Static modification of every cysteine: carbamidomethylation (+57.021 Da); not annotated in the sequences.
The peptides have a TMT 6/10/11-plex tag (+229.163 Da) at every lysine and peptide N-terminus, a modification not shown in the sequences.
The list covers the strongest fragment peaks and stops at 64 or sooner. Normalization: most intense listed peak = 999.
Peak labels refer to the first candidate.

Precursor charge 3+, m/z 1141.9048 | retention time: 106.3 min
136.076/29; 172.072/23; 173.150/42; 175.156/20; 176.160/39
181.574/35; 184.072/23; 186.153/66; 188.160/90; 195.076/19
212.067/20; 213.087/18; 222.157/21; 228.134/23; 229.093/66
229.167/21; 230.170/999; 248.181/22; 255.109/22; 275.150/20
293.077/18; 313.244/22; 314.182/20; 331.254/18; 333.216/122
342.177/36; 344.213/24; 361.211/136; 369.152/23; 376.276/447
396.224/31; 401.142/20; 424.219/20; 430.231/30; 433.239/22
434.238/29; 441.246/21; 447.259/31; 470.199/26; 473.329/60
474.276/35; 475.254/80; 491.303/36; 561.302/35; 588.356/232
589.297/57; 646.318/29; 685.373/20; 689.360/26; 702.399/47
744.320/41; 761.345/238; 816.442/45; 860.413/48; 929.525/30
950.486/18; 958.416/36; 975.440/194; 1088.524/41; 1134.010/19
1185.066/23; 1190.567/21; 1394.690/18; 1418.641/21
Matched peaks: y1 +K (376.276), y2 +D (491.303), y3 +P (588.356), y4 +N (702.399), y5 +N (816.442), y6 +I (929.525), b1 +M (361.211), b2 +N (475.254), b3 +N (589.297), b4 +G (646.318), b5 +D (761.345), b6 +V (860.413), b7 +D (975.440), b8 +L (1088.524), b11 +TND (1418.641), y2-NH3 (474.276), b5-NH3 (744.320), b7-NH3 (958.416), a1 (333.216), a2 (447.259), a3 (561.302), internal NG (172.072), internal PD (213.087), internal NL (228.134), internal NN (229.093), internal INN (342.177), internal NNGD (401.142), internal VINN (441.246), Imm-Y (136.076), cleaved tag (230.170)
Proposed sequence: MNNGDVDLTNDRYSMVGGNLVINNPDK
Estimated confidence: very strong, 99%
Alternatives: none close
Molecular formula: C138[13C]8H237N39[15N]2O49S2
Theoretical neutral mass: 3422.6964 Da
Intensity explained: 77%
Taxon: Mus musculus
Precursor neutral mass: 3422.693 Da
Order not fixed by the main ion series: T9-D11, R12-V21

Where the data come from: The sample material stems from Mus musculus. Sample conditions: strain: C57BL/6J background; material: hippocampus; time: postnatal day 20; extract: total proteome (phospho-enrichment flow-through), high-pH reversed-phase fraction; tmt mix: 5 control and 5 Ndr1/2 double knockout hippocampi; fraction: high-pH fraction 4. Protease: trypsin. Note that the data were acquired on Orbitrap Eclipse with HCD fragmentation.